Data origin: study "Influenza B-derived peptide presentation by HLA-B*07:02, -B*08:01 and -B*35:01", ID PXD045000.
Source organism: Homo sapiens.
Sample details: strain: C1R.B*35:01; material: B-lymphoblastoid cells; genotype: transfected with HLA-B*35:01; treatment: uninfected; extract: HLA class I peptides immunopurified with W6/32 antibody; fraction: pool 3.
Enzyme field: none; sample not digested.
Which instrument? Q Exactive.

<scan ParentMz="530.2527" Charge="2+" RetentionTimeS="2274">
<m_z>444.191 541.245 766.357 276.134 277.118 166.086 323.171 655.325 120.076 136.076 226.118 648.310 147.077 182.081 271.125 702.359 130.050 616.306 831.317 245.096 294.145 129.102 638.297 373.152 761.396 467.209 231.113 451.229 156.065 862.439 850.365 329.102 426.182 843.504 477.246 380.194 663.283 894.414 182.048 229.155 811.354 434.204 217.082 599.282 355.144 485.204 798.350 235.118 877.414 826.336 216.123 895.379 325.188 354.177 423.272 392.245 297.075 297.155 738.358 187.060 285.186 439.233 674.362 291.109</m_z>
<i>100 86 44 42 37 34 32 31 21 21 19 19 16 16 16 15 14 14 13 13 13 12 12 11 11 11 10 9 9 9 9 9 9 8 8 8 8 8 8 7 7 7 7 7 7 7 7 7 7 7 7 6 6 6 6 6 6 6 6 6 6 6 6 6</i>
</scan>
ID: M[+15.9949]PQAPPQQF
ID confidence: very high, 99%
Other contenders: none
PTMs: oxidation on M1; Elemental formula: C47H70N12O14S; Monoisotopic mass: 1058.4855 Da; Error: +5.0 ppm; Bonds covered: 7 of 8; From protein: Nuclear receptor coactivator 3 (NCOA3, Q9Y6Q9); Protein's organism: Homo sapiens
Fragment assignments:
166.086 → y1
226.118 → PQ internal
245.096 → b2
276.134 → y2-H2O
277.118 → y2-NH3
294.145 → y2
297.155 → PQA internal
323.171 → PPQ internal
354.177 → PQQ internal
355.144 → b3-H2O
373.152 → b3
380.194 → b4-CH4SO
426.182 → b4-H2O
444.191 → b4
451.229 → PPQQ internal
477.246 → b5-CH4SO
541.245 → b5
599.282 → y5-NH3
616.306 → y5
638.297 → b6
702.359 → b7-CH4SO
738.358 → a7
766.357 → b7
894.414 → b8